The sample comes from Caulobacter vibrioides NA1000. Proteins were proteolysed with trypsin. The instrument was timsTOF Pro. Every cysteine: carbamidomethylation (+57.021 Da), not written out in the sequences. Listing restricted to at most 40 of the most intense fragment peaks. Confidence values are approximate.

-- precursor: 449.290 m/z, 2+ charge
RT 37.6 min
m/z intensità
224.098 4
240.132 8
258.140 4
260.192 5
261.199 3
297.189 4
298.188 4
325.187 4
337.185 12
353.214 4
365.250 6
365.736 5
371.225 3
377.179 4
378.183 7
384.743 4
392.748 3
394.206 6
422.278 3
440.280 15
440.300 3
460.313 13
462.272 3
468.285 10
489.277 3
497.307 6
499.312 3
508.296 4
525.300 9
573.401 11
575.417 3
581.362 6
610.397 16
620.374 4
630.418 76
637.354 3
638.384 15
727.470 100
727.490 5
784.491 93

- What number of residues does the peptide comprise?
  Residue count: 9.

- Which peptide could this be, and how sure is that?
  {"IGPGLSLIK": "near certain"}

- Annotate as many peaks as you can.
  y(2) = 260.192; y(4) = 460.313; y(5) = 573.401; y(6) = 630.418; y(7) = 727.470; y(8) = 784.491; y(8)^2+ = 392.748; b(4) = 325.187; b(6) = 525.300; b(7) = 638.384; b(7)-H2O = 620.374; a(4) = 297.189; a(6) = 497.307; parent-H2O^2+ = 440.280; int GLSL = 371.225; int PGLSLI = 581.362

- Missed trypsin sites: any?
  None.

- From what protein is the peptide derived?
  Ribose-5-phosphate isomerase A (rpiA, B8GYT0), residues 86 to 94.

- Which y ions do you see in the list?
  y2, y4, y5, y6, y7 and y8.